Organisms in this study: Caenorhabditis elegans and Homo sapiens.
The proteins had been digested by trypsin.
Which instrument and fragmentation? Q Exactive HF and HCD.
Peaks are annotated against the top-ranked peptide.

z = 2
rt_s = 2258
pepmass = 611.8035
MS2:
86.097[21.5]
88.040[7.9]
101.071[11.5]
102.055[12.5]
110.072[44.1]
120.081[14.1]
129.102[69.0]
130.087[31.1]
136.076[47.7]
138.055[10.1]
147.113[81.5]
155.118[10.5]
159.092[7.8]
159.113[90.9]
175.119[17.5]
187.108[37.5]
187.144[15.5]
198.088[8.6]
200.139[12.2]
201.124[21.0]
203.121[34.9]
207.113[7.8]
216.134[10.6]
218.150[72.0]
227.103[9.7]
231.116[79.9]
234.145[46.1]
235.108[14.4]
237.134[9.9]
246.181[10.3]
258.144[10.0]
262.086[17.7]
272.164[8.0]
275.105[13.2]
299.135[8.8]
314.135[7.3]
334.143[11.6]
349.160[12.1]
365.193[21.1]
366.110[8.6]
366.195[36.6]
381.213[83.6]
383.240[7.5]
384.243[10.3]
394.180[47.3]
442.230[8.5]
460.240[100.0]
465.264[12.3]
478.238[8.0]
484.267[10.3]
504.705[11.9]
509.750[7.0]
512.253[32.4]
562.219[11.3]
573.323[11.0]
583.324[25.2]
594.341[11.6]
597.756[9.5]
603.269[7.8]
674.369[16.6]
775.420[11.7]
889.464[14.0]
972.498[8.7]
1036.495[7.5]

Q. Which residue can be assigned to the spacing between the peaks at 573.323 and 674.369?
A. For a gap of 101.046, the match is threonine (T), with residue mass 101.048.

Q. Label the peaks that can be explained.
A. 147.113: y1, 234.145: y2, 460.240: y4, 573.323: y5, 674.369: y6, 775.420: y7, 889.464: y8, 1036.495: y9, 187.108: b2, 334.143: b3, 129.102: y1-H2O, 130.087: y1-NH3, 216.134: y2-H2O, 442.230: y4-H2O, 972.498: y9-CH4SO, 509.750: y9-H2O++, 159.113: a2, 314.135: internal PES, 86.097: immonium L/I, 102.055: immonium E

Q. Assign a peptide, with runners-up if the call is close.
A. SVM(+15.99)NTTLPESK
Estimated probability: 99%